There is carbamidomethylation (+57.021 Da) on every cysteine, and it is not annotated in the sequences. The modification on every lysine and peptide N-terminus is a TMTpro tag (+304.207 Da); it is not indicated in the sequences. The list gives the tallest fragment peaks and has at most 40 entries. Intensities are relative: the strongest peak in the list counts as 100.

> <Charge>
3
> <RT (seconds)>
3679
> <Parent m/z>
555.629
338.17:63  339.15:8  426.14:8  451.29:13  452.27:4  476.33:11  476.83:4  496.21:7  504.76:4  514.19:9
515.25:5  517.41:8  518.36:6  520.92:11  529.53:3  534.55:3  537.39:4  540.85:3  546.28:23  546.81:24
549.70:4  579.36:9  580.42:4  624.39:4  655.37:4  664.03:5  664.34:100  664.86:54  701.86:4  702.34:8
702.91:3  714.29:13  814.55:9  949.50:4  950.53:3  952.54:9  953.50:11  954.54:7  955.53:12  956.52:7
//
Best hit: VIPAEHGGFDYR
Confidence: moderate, 75%
Explained peaks:
ion	m/z
y2	338.17
y6	714.29
y7(2+)	426.14
b2	517.41
b5	814.55
b6(2+)	476.33
b7(2+)	504.76
b10(2+)	664.34

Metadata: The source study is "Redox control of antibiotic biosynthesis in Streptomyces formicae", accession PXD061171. Taxonomy: Streptomyces formicae. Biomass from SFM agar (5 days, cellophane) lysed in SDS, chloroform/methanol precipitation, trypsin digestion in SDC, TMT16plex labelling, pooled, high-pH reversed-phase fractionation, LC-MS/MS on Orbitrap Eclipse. Sample conditions: material: whole-cell biomass; medium: SFM agar; time: 5 days growth. Enzymatic digestion was performed using trypsin. Fragment spectra were generated by CID and measured on Orbitrap Eclipse. Fragment m/z values are accurate only to about 0.5.